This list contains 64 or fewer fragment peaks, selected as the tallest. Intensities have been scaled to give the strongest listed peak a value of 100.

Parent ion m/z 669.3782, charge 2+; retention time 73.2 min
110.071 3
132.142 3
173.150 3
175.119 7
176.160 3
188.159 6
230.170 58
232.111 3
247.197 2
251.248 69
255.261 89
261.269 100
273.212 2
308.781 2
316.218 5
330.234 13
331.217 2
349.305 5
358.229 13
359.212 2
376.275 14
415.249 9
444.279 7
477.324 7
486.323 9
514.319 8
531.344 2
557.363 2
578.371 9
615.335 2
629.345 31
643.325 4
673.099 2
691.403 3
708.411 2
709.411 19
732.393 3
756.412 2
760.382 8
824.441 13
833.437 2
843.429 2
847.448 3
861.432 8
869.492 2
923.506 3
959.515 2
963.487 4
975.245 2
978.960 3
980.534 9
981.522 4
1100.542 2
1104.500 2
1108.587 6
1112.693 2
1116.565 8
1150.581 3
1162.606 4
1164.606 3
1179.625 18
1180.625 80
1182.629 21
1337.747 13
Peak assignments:
whole tag: 230.170
a1: 330.234
b1: 358.229
y1: 376.275
b2: 415.249
y2: 477.324
a3: 486.323
b3: 514.319
y3: 578.371
b4: 629.345
y4-18: 691.403
y4: 709.411
a5: 732.393
b5: 760.382
y5: 824.441
a6: 833.437
b6-18: 843.429
b6: 861.432
y6: 923.506
y7: 980.534
parent: 1337.747
Leading candidate: (tmt)-QGVDMTTK(tmt)
Confidence: firm, 99%
Also possible: nothing close
Mods: a TMT 6/10/11-plex tag on the N-terminus and a TMT 6/10/11-plex tag on K8 | Formula: C51[13C]8H102N12[15N]2O18S | Mass error: -0.6 ppm | Backbone bonds with an ion: 7 of 7 | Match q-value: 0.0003 | Species: Mytilus galloprovincialis | Order taken from the database: none

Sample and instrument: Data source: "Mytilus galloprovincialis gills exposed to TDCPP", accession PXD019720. Origin (species): Mytilus galloprovincialis. Sample details: run type: fraction series; material: gills; mixed conditions: control, solvent control (acetone) and TDCPP 10 µg/L at 7 and 28 days; extract: high pH reversed-phase peptide fraction; fraction: fraction 4. Proteins were proteolysed with trypsin. The instrument was LTQ Orbitrap Elite.